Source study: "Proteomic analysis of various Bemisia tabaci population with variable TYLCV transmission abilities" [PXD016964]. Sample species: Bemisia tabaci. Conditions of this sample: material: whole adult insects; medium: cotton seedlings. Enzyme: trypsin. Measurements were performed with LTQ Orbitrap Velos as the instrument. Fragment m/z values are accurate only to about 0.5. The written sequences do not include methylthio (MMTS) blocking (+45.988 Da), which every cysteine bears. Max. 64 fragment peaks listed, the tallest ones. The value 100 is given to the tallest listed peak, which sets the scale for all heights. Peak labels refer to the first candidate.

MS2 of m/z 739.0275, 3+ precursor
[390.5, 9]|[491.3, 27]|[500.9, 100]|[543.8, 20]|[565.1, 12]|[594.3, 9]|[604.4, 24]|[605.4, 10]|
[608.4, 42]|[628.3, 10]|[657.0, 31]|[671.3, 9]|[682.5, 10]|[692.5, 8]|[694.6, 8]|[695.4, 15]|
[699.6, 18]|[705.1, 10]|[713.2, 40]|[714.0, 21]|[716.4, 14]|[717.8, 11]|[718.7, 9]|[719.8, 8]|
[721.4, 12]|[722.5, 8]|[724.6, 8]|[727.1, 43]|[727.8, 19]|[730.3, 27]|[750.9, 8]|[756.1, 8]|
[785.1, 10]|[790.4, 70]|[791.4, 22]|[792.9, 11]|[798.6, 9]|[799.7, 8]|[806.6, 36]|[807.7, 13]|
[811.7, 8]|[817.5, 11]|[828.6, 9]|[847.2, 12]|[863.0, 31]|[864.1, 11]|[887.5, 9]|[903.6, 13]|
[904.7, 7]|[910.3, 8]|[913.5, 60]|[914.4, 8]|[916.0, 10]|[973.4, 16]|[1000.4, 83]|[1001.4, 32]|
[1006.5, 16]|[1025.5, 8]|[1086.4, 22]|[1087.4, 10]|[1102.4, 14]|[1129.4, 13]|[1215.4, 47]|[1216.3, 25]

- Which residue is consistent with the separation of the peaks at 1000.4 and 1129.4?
  The separation is 129.0, consistent with glutamate (E) at residue mass 129.0.

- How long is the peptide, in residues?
  It contains 17 residues.

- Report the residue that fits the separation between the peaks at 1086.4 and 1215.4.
  Observed difference: 129.0. Matching residue: glutamate (E). Residue mass: 129.0.

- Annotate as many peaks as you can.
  {"y(4)+": 491.3, "y(5)+": 604.4, "y(6)+": 790.4, "y(7)+": 903.6, "y(8)+": 1000.4, "y(8)++": 500.9, "y(9)+": 1129.4, "y(9)++": 565.1, "y(12)++": 750.9, "b(7)+": 973.4, "b(8)+": 1086.4, "b(8)++": 543.8, "b(9)+": 1215.4, "b(9)++": 608.4, "b(10)++": 657.0, "b(11)++": 713.2, "b(12)++": 806.6, "b(13)++": 863.0, "b(14)++": 913.5, "y(5)+ M+1": 605.4, "y(6)+ M+1": 791.4, "y(7)+ M+1": 904.7, "y(8)+ M+1": 1001.4, "b(8)+ M+1": 1087.4, "b(9)+ M+1": 1216.3}

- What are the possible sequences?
    LWHYDEEIEPIWITNEK (0.99)